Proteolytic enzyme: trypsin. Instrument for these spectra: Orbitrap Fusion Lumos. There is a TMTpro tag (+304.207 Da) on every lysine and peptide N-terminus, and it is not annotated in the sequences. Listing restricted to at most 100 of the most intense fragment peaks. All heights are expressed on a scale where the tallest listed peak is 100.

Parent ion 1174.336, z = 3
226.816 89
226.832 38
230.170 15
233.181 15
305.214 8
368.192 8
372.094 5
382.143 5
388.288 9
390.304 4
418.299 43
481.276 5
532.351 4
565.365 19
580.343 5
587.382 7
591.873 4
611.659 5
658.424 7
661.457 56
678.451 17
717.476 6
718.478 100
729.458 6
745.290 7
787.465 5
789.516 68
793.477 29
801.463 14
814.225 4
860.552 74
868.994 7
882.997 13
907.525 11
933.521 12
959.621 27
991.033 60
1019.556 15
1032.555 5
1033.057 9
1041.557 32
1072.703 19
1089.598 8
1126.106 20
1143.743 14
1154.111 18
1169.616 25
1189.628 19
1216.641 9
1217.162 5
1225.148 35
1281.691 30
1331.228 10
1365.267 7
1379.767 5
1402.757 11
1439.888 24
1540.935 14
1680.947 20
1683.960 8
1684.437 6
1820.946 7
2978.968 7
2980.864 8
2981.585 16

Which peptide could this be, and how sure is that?
LFIDNFDKYTDTPAGAALVAAGPKL - very high

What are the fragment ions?
661.457 = y3, 718.478 = y4, 789.516 = y5, 860.552 = y6, 959.621 = y7, 1072.703 = y8, 1143.743 = y9, 1439.888 = y13, 1540.935 = y14, 418.299 = b1, 565.365 = b2, 678.451 = b3, 793.477 = b4, 907.525 = b5, 1169.616 = b7, 801.463 = b8++, 882.997 = b9++, 933.521 = b10++, 991.033 = b11++, 1041.557 = b12++, 1154.111 = b15++, 1189.628 = b16++, 1225.148 = b17++, 1281.691 = b18++, 1331.228 = b19++, 1032.555 = b12-H2O++, 1216.641 = b17-NH3++, 390.304 = a1, 368.192 = int. PAGAA, 481.276 = int. PAGAAL, 587.382 = int. GPK, 658.424 = int. AGPK, 305.214 = cleaved tag, 1033.057 = b12-H2O++ M+1